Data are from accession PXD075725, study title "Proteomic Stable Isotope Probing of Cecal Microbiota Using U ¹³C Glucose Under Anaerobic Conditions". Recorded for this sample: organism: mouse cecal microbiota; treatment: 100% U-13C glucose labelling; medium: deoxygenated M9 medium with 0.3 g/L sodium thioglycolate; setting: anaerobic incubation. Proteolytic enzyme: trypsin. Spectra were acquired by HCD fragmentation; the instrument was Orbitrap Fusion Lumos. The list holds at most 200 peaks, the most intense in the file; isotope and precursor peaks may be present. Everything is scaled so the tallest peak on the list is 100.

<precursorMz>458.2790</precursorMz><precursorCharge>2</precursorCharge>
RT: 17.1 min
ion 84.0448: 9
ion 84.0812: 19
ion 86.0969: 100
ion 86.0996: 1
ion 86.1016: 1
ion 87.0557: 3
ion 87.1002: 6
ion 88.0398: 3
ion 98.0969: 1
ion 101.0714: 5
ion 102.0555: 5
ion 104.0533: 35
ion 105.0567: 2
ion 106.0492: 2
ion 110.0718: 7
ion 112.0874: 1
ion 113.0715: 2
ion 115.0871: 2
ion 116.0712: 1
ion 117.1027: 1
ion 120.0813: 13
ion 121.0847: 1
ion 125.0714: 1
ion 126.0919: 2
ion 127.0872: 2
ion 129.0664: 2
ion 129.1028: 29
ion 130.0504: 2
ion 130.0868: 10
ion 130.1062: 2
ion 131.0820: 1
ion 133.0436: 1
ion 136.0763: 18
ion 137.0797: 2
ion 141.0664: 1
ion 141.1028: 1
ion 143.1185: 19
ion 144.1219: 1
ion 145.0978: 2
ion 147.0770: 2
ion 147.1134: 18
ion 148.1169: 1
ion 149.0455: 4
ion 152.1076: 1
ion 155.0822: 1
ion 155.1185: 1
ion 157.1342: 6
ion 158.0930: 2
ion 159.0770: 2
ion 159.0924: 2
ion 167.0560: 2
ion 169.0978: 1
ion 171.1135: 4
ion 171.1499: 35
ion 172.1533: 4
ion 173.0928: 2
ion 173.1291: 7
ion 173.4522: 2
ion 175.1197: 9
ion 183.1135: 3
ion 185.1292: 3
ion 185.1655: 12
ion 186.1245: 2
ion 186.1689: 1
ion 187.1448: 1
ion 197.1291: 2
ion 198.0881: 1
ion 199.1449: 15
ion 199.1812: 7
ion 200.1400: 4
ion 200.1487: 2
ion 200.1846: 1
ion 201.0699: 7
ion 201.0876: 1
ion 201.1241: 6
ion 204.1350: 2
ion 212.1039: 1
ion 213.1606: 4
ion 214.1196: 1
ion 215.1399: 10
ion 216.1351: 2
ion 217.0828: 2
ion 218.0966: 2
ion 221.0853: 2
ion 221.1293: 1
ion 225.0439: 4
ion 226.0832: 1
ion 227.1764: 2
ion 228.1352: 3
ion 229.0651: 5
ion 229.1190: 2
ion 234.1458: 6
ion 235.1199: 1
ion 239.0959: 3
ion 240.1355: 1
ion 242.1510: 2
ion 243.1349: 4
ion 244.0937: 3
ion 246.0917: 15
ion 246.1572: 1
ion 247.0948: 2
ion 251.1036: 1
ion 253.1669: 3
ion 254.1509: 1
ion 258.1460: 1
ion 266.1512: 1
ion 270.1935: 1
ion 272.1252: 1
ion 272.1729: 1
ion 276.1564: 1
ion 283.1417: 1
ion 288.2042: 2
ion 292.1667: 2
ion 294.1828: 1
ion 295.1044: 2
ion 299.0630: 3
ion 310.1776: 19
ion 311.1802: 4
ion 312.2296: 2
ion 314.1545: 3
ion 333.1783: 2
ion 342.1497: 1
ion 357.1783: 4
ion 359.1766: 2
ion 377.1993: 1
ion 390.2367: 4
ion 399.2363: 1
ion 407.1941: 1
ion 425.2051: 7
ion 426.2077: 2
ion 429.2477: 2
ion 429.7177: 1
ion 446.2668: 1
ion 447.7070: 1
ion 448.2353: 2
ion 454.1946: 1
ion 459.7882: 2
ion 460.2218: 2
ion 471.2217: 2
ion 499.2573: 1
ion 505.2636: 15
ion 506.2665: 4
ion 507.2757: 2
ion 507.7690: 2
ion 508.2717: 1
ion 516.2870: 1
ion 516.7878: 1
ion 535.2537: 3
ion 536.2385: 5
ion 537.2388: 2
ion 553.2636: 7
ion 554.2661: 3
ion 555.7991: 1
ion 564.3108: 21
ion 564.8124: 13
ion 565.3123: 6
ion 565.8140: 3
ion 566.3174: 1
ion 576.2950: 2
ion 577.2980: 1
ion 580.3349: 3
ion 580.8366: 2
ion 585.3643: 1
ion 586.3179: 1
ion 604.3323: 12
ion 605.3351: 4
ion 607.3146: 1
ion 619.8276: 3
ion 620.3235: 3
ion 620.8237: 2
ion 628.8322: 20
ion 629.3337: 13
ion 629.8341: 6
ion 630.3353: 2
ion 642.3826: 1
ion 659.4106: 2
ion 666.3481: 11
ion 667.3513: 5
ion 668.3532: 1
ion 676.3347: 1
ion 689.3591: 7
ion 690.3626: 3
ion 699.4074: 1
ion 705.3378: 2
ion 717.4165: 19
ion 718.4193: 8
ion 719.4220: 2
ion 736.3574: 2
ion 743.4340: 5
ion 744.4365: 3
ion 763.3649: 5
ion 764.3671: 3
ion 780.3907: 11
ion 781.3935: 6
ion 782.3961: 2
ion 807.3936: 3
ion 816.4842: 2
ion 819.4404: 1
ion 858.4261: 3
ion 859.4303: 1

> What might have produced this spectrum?
VVIVN[Deamidated]GVSK (near certain)

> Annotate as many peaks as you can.
84.08 K-NH3 immonium, 86.10 L/I immonium, 129.10 y1-H2O, 130.09 y1-NH3, 130.11 y1-H2O isotope, 147.11 y1, 148.12 y1 isotope, 171.15 a2, 172.15 a2 isotope, 199.14 b2, 200.15 b2 isotope, 216.14 y2-H2O, 234.15 y2, 272.13 VN[Deamidated]G internal, 312.23 b3, 390.24 y4, 505.26 y5, 506.27 y5 isotope, 586.32 y6-H2O, 604.33 y6, 605.34 y6 isotope, 699.41 y7-H2O, 717.42 y7, 718.42 y7 isotope, 719.42 y7 2nd isotope, 816.48 y8